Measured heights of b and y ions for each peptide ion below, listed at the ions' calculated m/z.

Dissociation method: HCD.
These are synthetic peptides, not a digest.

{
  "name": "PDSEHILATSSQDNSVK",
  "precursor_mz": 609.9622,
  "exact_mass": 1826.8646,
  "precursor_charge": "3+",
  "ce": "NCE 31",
  "mz": [147.113, 213.087, 246.181, 283.614, 300.119, 333.213, 340.156, 389.190, 396.698, 429.162, 432.217, 447.256, 482.740, 483.230, 526.256, 562.283, 566.221, 679.305, 690.342, 777.374, 792.389, 808.400, 863.426, 864.406, 865.913, 964.473, 965.453, 1036.491, 1051.505, 1149.575, 1262.659],
  "intensity": [23, 12, 4, 31, 8, 5, 64, 5, 50, 5, 38, 12, 11, 5, 2, 24, 100, 47, 19, 39, 14, 5, 15, 50, 11, 4, 41, 45, 3, 18, 3],
  "label": ["y1", "b2", "y2", "b5++", "b3", "y3", "b6++", "y7++", "b7++", "b4", "b8++", "y4", "b9++", "y9++", "b10++", "y5", "b5", "b6", "y6", "y7", "b7", "y15++", "b8", "y8", "y16++", "b9", "y9", "y10", "b10", "y11", "y12"]
}

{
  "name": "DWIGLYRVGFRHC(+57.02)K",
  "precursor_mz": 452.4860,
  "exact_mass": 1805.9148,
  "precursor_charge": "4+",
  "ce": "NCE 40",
  "mz": [147.113, 302.114, 307.143, 452.235, 464.915, 604.317, 611.817, 668.359, 696.870],
  "intensity": [100, 19, 18, 14, 12, 7, 23, 14, 81],
  "label": ["y1", "b2", "y2", "y7++", "y11+++", "b10++", "y9++", "y10++", "y11++"]
}

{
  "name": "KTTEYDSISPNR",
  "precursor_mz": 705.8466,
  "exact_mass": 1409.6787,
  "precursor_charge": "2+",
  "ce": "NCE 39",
  "mz": [175.119, 230.150, 289.162, 386.215, 460.240, 473.247, 586.331, 673.363, 788.390, 825.362, 951.453, 1080.496, 1181.543, 1282.591],
  "intensity": [22, 7, 1, 23, 1, 27, 11, 100, 40, 1, 47, 29, 56, 44],
  "label": ["y1", "b2", "y2", "y3", "b4", "y4", "y5", "y6", "y7", "b7", "y8", "y9", "y10", "y11"]
}

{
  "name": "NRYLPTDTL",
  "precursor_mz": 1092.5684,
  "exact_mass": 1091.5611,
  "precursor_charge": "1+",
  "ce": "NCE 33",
  "mz": [271.151, 434.215, 546.277, 547.299, 659.361, 860.426, 961.474],
  "intensity": [11, 4, 28, 11, 4, 100, 3],
  "label": ["b2", "b3", "y5", "b4", "y6", "b7", "b8"]
}

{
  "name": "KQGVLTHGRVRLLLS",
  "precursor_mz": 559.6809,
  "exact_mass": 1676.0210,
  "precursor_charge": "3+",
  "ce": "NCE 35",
  "mz": [106.050, 110.071, 219.134, 257.161, 314.182, 413.251, 457.301, 489.286, 525.830, 526.335, 576.354, 632.896, 682.430, 700.472, 710.941, 774.970],
  "intensity": [3, 8, 3, 4, 1, 1, 1, 1, 3, 2, 7, 12, 6, 2, 100, 88],
  "label": ["y1", "immonium H", "y2", "b2", "b3", "b4", "y8++", "b9++", "y9++", "b5", "y10++", "y11++", "y12++", "y6", "y13++", "y14++"]
}

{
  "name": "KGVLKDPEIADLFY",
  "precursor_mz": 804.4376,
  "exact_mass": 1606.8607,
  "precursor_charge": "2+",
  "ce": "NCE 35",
  "mz": [182.081, 186.124, 285.192, 329.150, 369.729, 398.276, 434.250, 442.234, 490.792, 526.311, 526.371, 583.824, 628.298, 640.366, 641.398, 713.901, 738.451, 740.390, 867.493, 967.477, 980.578, 1051.615, 1166.642, 1279.726],
  "intensity": [23, 3, 10, 58, 1, 26, 15, 1, 25, 6, 10, 100, 1, 17, 21, 2, 1, 1, 11, 1, 9, 6, 16, 4],
  "label": ["y1", "b2", "b3", "y2", "b7++", "b4", "b8++", "y3", "b9++", "b10++", "b5", "b11++", "y5", "b12++", "b6", "b13++", "b7", "y13++", "b8", "y8", "b9", "b10", "b11", "b12"]
}